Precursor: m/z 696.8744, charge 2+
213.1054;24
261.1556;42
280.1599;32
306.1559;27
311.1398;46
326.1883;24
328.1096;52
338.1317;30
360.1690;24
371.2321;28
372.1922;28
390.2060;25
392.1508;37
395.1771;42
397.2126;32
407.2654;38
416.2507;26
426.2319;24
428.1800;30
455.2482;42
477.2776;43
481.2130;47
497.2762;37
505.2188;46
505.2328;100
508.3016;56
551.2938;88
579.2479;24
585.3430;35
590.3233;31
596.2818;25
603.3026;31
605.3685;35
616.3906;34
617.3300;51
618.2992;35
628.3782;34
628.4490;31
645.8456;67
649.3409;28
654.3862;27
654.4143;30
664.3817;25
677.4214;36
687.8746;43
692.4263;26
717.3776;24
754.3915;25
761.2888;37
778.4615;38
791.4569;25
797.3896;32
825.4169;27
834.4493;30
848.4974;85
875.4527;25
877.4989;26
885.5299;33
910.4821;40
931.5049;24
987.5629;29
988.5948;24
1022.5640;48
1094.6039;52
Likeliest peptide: IFEDLKYLAPSP
How sure: 90%
Chemical formula: C67H101N13O19
Precursor error: +0.4 ppm
Cleavages seen: 4 of 11
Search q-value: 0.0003
Taxon: Schizosaccharomyces pombe
Precursor neutral mass: 1391.734 Da
Order taken from the database: I1-E3, L5-Y7, A9-P12
Annotated peaks: b3-H2O 372.1922, b3 390.2060, b7++ 455.2482, b4 505.2328, precursor-H2O++ 687.8746, b8 1022.5640

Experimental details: The sample under study is from Schizosaccharomyces pombe 927. Sample conditions: material: mitochondria; extract: anti-cMyc immunoprecipitate. For digestion, trypsin was used. Spectrometer: timsTOF Pro.